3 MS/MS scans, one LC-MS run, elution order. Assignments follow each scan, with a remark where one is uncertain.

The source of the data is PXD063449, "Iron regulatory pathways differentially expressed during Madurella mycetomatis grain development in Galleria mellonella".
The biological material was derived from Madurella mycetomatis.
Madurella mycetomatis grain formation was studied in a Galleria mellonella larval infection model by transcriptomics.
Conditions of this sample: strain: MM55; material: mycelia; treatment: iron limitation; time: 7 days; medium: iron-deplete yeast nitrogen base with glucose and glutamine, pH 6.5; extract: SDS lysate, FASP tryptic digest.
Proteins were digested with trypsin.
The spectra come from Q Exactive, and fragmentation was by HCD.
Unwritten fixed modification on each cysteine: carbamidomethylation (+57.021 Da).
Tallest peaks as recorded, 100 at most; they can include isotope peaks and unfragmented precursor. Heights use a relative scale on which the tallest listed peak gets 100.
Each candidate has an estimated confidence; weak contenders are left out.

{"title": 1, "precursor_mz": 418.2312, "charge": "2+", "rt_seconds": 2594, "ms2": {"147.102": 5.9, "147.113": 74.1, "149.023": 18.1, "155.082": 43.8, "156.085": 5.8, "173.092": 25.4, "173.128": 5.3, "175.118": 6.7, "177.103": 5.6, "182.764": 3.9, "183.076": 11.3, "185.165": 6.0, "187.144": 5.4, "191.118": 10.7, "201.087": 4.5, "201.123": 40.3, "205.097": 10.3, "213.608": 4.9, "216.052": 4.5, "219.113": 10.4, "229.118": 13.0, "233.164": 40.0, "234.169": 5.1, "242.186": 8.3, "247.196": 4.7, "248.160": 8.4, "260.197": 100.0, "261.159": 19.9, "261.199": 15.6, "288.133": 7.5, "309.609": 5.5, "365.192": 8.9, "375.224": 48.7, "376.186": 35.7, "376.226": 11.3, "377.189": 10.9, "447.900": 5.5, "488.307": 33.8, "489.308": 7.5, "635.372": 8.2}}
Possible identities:
  EAFLDLK: 0.99
Chemical formula: C39H62N8O12; Calculated mass: 834.4487 Da; Order not fixed by the main ion series: E1-A2
Ion assignments:
ion	m/z
y1	147.113
a2	173.092
b2-H2O	183.076
internal AF-CO	191.118
b2	201.087
internal LD-CO	201.123
internal AF	219.113
internal LD	229.118
internal FL-CO	233.164
internal FL-CO 13C	234.169
y2-H2O	242.186
y2	260.197
internal FL	261.159
y2 13C	261.199
y3	375.224
internal FLD	376.186
y3 13C	376.226
internal FLD 13C	377.189
y4	488.307
y4 13C	489.308
y5	635.372

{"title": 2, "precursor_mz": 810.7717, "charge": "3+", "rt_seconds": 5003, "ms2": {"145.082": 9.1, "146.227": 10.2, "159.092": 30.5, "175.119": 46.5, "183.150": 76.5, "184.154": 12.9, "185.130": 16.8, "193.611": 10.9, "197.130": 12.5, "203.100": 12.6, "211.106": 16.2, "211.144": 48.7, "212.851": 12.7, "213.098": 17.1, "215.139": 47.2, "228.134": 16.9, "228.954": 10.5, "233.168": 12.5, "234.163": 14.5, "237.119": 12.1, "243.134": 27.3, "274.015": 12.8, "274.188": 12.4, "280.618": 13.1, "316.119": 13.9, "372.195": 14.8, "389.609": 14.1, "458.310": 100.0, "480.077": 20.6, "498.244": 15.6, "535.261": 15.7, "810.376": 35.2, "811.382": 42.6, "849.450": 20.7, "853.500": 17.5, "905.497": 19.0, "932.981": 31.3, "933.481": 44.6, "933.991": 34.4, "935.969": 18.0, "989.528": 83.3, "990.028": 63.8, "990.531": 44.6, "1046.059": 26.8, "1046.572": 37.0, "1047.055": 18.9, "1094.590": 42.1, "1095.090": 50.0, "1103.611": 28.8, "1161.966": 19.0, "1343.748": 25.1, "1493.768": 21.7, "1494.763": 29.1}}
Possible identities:
  IEPLLGSARPSIAFEEFDGLLR: 0.90
Chemical formula: C111H176N28O33; Calculated mass: 2429.2955 Da; Order not fixed by the main ion series: I1-E2, G6-R9, P10-E15, E16-D18, G19-L21
Ion assignments:
ion	m/z
y1	175.119
internal PL-CO	183.150
internal PL-CO 13C	184.154
internal IA	185.130
internal PL	211.144
a2	215.139
b2	243.134
y4	458.310
y7	849.450
y17^2	932.981
y17^2 13C	933.481
y18^2	989.528
y18^2 13C	990.028
y18^2 13C2	990.531
y19^2	1046.059
y20^2	1094.590
y20^2 13C	1095.090
b11-H2O	1103.611
y13	1493.768
y13 13C	1494.763

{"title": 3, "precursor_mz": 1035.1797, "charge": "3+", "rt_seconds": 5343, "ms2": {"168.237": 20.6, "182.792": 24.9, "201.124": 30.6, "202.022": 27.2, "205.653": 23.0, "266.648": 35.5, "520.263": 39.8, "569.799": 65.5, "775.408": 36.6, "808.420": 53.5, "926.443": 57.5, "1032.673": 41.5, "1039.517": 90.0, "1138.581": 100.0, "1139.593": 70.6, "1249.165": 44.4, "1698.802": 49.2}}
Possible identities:
  ISGTTGHSQGIVLAAATAAADSWESFENIAK: 0.60
  other: 0.40
Ion assignments:
ion	m/z
b2	201.124
b11^2	520.263
b12^2	569.799
y7	808.420
b11	1039.517
b12	1138.581
b12 13C	1139.593